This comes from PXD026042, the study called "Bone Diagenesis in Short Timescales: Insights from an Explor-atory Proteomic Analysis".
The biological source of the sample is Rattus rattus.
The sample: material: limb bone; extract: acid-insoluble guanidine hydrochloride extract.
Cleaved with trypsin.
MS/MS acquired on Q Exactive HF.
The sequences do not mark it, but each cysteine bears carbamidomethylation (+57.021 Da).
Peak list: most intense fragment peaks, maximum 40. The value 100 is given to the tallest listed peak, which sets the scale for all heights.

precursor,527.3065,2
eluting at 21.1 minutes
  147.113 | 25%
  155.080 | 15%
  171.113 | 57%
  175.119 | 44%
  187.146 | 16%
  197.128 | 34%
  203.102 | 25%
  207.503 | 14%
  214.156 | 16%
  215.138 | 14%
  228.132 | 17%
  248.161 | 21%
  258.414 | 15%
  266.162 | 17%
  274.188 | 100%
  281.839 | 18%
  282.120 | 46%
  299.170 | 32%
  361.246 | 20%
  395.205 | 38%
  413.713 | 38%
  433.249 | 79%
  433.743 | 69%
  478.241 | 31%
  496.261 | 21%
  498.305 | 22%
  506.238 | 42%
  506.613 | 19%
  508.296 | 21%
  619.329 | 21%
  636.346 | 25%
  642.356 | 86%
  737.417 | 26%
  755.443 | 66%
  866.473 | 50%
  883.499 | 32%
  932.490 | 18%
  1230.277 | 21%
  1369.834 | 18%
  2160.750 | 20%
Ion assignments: y1+ +K at 147.11; y2+ +T at 248.16; y3+ +L at 361.25; y4+ +H at 498.31; y6+ +SG at 642.36; y7+ +L at 755.44; y8+ +Q at 883.50; b2+ +AV at 171.11; b3+ +Q at 299.17; y8-NH3+ at 866.47; y8-H2O++ at 433.25; y8-NH3++ at 433.74; int LT-CO at 187.15; int LT-H2O at 197.13; int LT at 215.14; int VQ at 228.13; int SGH at 282.12; int LSGH at 395.21
Interpretation: AVQLSGHLTK (prob. 99%)
Modifications: none
Chemical formula: C46H80N14O14
Precursor error: +0.6 ppm
Explained intensity: 55%
Source protein: Apolipoprotein A-IV (Apoa4, P02651)
Position in protein: 84-93
Neutral mass: 1052.598 Da
Residues the ladder does not order: A1-V2, S5-G6